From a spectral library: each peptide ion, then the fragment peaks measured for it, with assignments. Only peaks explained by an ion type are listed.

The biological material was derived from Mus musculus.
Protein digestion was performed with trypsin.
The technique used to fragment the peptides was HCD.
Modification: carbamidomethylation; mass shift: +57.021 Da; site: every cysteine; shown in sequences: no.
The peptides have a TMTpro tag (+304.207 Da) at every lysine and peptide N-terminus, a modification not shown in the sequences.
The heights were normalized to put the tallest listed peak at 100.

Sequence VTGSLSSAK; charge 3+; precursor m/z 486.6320
261.682 5 y2++
305.215 9 intact tag
404.283 21 b1+
451.320 92 y1+
505.330 11 b2+
522.357 60 y2+
562.352 21 b3+
609.389 34 y3+
621.388 7 a4+
631.373 54 b4-H2O+
649.383 100 b4+
678.412 7 y4-H2O+
696.421 32 y4+
734.470 7 a5+
744.457 6 b5-H2O+
762.468 25 b5+
831.489 9 b6-H2O+
849.501 7 b6+
918.521 4 b7-H2O+
Conf.: 0.99

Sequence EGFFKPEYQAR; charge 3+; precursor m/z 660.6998
120.081 26 imm F
136.076 44 imm Y
175.119 59 y1+
305.214 39 intact tag
434.257 47 b1+
537.279 51 y4+
609.361 87 b5++
638.348 24 b3+
722.414 29 b7++
763.373 100 y6+
773.920 40 y10++
774.421 55 y10++ isotope
867.970 18 b9++
868.474 24 b9++ isotope
Conf.: 0.99